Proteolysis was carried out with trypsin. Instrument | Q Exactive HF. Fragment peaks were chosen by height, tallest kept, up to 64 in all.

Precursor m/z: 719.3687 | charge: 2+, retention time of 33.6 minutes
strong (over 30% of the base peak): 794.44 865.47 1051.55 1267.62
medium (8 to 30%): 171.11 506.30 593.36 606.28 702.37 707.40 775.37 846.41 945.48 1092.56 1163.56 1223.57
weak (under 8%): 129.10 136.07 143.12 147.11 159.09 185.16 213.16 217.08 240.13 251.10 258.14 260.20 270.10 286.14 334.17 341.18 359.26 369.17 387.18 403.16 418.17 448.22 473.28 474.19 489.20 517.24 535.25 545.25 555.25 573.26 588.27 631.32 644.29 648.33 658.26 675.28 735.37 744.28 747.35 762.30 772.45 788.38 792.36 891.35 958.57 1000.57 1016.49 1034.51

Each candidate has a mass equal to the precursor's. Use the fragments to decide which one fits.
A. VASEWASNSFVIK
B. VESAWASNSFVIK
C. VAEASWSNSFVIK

A. Per candidate, the matched b and y ions number 14 for A, 11 for B and 9 for C.

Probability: 99%
Fragment assignments:
147.11 → y1
260.20 → y2
359.26 → y3
593.36 → y5
707.40 → y6
794.44 → y7
865.47 → y8
1051.55 → y9
1267.62 → y11
171.11 → b2
258.14 → b3
387.18 → b4
573.26 → b5
644.29 → b6
129.10 → y1-H2O
1163.56 → y10-NH3
240.13 → b3-H2O
369.17 → b4-H2O
555.25 → b5-H2O
143.12 → a2
185.16 → int(VI-CO)
213.16 → int(VI)
217.08 → int(SE)
334.17 → int(SFV)
403.16 → int(SEW)
448.22 → int(NSFV)
474.19 → int(ASEW)
159.09 → imm W